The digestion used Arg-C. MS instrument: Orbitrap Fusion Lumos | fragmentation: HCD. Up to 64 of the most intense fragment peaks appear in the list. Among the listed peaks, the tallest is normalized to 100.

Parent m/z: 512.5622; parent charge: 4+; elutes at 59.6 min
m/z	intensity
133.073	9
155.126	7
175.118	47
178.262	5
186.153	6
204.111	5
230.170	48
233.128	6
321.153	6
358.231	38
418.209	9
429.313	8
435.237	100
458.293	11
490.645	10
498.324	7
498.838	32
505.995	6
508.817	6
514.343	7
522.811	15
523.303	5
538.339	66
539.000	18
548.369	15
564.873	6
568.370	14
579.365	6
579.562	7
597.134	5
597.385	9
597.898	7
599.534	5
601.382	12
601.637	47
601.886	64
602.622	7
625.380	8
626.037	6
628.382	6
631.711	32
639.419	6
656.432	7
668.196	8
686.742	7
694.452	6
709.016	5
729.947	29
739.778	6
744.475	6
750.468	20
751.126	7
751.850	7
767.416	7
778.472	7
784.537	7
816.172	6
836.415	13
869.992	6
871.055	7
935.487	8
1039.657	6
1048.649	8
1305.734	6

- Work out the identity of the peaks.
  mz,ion
175.118,y1 +R
435.237,y3 +PY
358.231,b2 +(+229.16)-GA
568.370,b4 +PL
498.838,b6(2+) +AK(+229.16)
548.369,b7(2+) +V
597.898,b8(2+) +V
538.339,b11(3+) +FRD
321.153,y2-NH3
418.209,y3-NH3
836.415,y6-NH3
935.487,y7-NH3
230.170,tag ion

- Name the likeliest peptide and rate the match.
  (+229.16)-GAPLAK(+229.16)VVFRDPYR
Probability: 99%

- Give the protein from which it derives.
  Large ribosomal subunit protein uL2 (RPL8, P62917, Homo sapiens), residues 55 to 68 (not unique: other genes encoding it, 2).

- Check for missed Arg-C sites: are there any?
  It contains 1, located after R10.

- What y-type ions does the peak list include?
  y1 and y3.